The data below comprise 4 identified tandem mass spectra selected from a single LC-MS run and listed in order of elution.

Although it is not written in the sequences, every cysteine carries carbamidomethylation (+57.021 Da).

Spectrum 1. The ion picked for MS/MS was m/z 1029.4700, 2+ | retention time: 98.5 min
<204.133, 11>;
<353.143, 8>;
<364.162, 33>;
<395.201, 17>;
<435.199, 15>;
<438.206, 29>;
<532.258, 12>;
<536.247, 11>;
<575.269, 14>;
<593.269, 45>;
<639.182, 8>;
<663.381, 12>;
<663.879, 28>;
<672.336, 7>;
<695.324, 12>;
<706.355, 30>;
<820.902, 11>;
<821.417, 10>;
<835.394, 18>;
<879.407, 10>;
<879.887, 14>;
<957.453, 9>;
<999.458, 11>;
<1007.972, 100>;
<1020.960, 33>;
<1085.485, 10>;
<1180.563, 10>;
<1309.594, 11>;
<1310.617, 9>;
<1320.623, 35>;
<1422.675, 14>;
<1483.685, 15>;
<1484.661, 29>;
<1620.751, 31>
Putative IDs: {"(+43.01)-TGVHHYSGNNIELGTACGK": "99%"}
Matched peaks: 204.133 (y2) | 364.162 (y3) | 435.199 (y4) | 438.206 (b4) | 536.247 (y5) | 575.269 (b5) | 593.269 (y6) | 706.355 (y7) | 835.394 (y8) | 879.407 (y16²⁺) | 957.453 (y18²⁺) | 1020.960 (precursor-NH3²⁺) | 1320.623 (y13) | 1483.685 (y14) | 1620.751 (y15)

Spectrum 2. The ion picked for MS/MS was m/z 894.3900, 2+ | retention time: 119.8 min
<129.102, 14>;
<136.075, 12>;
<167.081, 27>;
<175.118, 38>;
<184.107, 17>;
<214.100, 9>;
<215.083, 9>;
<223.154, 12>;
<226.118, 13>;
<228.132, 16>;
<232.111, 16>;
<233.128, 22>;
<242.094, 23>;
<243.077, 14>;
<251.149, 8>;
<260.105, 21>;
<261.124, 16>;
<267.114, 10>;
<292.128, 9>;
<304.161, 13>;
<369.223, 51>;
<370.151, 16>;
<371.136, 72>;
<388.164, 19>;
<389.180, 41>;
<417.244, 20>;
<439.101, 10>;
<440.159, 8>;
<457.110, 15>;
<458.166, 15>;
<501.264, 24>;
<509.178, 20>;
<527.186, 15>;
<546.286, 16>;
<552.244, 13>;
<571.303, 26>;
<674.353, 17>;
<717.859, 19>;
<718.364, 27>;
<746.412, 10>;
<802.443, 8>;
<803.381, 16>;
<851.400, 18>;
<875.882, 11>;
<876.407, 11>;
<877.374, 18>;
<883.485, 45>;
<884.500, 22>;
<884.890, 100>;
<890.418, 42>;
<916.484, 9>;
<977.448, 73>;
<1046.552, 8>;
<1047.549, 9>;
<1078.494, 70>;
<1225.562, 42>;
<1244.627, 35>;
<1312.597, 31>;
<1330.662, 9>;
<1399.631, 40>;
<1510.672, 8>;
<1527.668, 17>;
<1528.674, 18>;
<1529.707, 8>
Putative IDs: {"QMQSSFTSSEQELER as its M+1 isotope": "85%"}
Matched peaks: 175.118 (y1) | 232.111 (a2) | 242.094 (b2-H2O) | 243.077 (b2-NH3) | 260.105 (b2) | 304.161 (y2) | 370.151 (b3-H2O) | 371.136 (b3-NH3) | 388.164 (b3) | 417.244 (y3) | 458.166 (b4-NH3) | 546.286 (y4) | 674.353 (y5) | 803.381 (y6) | 884.890 (precursor-H2O²⁺) | 890.418 (y7) | 977.448 (y8) | 1078.494 (y9) | 1225.562 (y10) | 1312.597 (y11) | 1399.631 (y12) | 1510.672 (y13-NH3) | 1527.668 (y13) | 1528.674 (y13 13C)

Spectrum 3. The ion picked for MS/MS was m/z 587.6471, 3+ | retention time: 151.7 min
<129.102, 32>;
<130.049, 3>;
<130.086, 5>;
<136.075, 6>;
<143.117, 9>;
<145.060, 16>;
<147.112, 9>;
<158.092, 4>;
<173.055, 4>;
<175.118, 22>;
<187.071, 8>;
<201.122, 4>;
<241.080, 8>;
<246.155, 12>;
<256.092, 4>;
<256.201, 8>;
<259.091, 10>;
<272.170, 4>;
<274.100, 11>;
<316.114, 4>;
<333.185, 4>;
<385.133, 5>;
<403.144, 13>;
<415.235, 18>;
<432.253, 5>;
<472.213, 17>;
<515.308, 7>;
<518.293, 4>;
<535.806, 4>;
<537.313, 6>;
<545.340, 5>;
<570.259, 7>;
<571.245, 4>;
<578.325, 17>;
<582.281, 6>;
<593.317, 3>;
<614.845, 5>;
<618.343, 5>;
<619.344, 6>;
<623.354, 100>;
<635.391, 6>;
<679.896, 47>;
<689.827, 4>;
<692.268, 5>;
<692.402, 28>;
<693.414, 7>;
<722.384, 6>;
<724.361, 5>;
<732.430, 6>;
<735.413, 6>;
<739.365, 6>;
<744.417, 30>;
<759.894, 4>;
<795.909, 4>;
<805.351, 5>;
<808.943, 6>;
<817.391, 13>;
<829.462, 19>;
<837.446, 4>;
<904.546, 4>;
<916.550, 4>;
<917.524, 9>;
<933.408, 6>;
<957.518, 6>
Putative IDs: {"SGEEIATRPFQLVTGR": "98%"}
Matched peaks: 145.060 (b2) | 158.092 (y1-NH3) | 175.118 (y1) | 187.071 (GE internal) | 201.122 (VT internal) | 241.080 (EE-H2O internal) | 256.092 (b3-H2O) | 259.091 (EE internal) | 274.100 (b3) | 316.114 (GEE internal) | 333.185 (y3) | 385.133 (b4-H2O) | 403.144 (b4) | 415.235 (y4-NH3) | 432.253 (y4) | 537.313 (y9²⁺) | 545.340 (y5) | 614.845 (y11-NH3²⁺) | 623.354 (y11²⁺) | 679.896 (y12²⁺) | 735.413 (y13-H2O²⁺) | 744.417 (y13²⁺) | 808.943 (y14²⁺) | 837.446 (y15²⁺) | 917.524 (y8)
Another precursor seems to contribute: KGEMMDLQHGSLFLR, charge 3, m/z 587.96; its peaks: 692.268 (b6) | 692.402 (y6) | 805.351 (b7) | 829.462 (y7) | 933.408 (b8) | 957.518 (y8)

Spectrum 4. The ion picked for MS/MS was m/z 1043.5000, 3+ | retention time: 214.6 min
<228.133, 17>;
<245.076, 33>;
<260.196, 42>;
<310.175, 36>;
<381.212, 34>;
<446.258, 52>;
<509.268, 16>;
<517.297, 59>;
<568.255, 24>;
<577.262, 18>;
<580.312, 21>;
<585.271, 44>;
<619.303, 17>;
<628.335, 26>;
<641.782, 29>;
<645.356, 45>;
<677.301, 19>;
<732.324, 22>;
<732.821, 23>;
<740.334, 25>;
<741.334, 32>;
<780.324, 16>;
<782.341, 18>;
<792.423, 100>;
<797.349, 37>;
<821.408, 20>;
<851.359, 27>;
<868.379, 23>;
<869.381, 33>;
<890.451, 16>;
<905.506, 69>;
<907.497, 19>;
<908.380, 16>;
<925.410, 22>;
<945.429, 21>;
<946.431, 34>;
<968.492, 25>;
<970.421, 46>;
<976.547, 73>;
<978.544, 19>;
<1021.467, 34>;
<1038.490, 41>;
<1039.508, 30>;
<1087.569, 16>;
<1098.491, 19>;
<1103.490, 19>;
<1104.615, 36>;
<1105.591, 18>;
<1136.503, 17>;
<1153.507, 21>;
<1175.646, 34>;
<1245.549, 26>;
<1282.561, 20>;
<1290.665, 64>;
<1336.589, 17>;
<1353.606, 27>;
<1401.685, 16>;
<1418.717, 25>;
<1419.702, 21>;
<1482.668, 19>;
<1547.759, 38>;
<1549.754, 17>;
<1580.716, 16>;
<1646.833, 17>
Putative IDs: {"QANRDPDAGIDEAQVEQDAQALFQAGELK as its M+1 isotope": "90%"}
Matched peaks: 228.133 (QV internal) | 245.076 (DE internal) | 260.196 (y2) | 446.258 (y4) | 517.297 (y5) | 568.255 (b5-NH3) | 577.262 (b11²⁺) | 585.271 (b5) | 628.335 (y6-NH3) | 641.782 (b12²⁺) | 645.356 (y6) | 677.301 (b13²⁺) | 732.324 (b14-H2O²⁺) | 732.821 (b14-NH3²⁺) | 741.334 (b14²⁺) | 780.324 (b7-NH3) | 782.341 (b15-NH3²⁺) | 792.423 (y7) | 797.349 (b7) | 851.359 (b8-NH3) | 868.379 (b8) | 869.381 (b8 13C) | 905.506 (y8) | 908.380 (b9-NH3) | 925.410 (b9) | 976.547 (y9) | 1021.467 (b10-NH3) | 1038.490 (b10) | 1087.569 (y10-NH3) | 1103.490 (b21-NH3²⁺) | 1104.615 (y10) | 1136.503 (b11-NH3) | 1153.507 (b11) | 1175.646 (y11) | 1282.561 (b12) | 1290.665 (y12) | 1336.589 (b13-NH3) | 1353.606 (b13) | 1401.685 (y13-NH3) | 1418.717 (y13) | 1482.668 (b28-NH3²⁺) | 1547.759 (y14) | 1580.716 (b15) | 1646.833 (y15)

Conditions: Sample from Homo sapiens. Recorded for this sample: material: glioblastoma cell line cells. The method of fragmentation was HCD.